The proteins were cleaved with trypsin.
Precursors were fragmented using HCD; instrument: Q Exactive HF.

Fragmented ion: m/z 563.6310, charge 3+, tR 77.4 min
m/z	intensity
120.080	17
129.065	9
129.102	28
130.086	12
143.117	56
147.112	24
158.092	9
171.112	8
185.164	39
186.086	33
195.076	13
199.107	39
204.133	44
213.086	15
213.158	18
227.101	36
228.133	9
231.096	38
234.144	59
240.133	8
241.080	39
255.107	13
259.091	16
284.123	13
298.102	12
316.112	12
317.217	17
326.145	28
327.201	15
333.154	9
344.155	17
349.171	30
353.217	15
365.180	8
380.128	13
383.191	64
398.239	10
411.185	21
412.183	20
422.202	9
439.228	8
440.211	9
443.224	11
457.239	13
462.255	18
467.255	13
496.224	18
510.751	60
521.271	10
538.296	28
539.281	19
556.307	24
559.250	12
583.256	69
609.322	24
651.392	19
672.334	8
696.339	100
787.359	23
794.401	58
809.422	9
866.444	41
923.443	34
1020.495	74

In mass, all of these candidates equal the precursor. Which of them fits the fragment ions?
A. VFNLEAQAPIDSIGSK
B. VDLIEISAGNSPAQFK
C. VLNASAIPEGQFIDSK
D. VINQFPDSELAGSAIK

The answer is C.

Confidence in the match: 99%
Assigned peaks:
| m/z | ion |
|---|---|
| 120.08 | immonium F |
| 129.10 | y1-H2O |
| 130.09 | y1-NH3 |
| 147.11 | y1 |
| 185.16 | a2 |
| 213.16 | b2 |
| 234.14 | y2 |
| 284.12 | int PEG |
| 327.20 | b3 |
| 333.15 | int GQF |
| 344.16 | int NASA |
| 349.17 | y3 |
| 398.24 | b4 |
| 412.18 | int PEGQ |
| 462.26 | y4 |
| 467.26 | b5-H2O |
| 510.75 | y9 2+ |
| 538.30 | b6-H2O |
| 539.28 | b6-NH3 |
| 556.31 | b6 |
| 559.25 | int PEGQF |
| 609.32 | y5 |
| 672.33 | int PEGQFI |
| 794.40 | y7 |
| 923.44 | y8 |
| 1020.50 | y9 |